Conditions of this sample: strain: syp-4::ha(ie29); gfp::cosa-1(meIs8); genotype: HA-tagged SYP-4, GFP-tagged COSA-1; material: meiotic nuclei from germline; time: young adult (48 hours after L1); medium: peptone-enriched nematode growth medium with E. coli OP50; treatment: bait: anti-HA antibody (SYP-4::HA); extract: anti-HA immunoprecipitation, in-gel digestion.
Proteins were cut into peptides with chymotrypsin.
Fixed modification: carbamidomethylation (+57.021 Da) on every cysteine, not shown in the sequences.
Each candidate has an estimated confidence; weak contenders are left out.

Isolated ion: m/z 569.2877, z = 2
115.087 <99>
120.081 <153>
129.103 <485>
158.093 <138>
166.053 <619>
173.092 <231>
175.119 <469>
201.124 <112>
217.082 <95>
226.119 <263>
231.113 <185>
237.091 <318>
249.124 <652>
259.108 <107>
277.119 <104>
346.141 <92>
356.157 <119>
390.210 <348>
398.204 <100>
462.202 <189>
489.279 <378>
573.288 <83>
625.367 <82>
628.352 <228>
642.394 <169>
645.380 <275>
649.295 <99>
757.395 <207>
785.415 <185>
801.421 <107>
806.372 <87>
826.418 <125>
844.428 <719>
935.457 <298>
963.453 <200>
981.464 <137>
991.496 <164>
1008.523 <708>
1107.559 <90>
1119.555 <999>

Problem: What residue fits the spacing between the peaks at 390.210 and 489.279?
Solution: A difference of 99.069 is observed; it matches valine (V), residue mass 99.068.

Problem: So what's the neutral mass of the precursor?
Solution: 1136.561 Da, the result of (m/z minus 1.00728) times 2.

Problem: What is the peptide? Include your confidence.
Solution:
- EFSERVSGAR - very strong, 99%

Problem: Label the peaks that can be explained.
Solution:
120.08,imm(F)
158.09,y1-NH3
175.12,y1
217.08,int SE
249.12,a2
259.11,b2-H2O
277.12,b2
346.14,b3-H2O
390.21,y4
489.28,y5
628.35,y6-NH3
645.38,y6
649.30,b5
757.40,y7-NH3
844.43,y8-NH3
935.46,a9
963.45,b9
991.50,y9-NH3
1008.52,y9

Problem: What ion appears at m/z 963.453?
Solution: m/z 963.453: b9, the first 9 residues (EFSERVSGA), charge 1+.

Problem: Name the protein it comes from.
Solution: Probable NADH dehydrogenase [ubiquinone] iron-sulfur protein 2, mitochondrial (gas-1, Q93873), residues 231 to 240 (shared; other genes: 1).

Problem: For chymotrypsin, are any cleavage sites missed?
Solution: 1 altogether: after F2.

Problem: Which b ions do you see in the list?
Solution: b2, b5 and b9.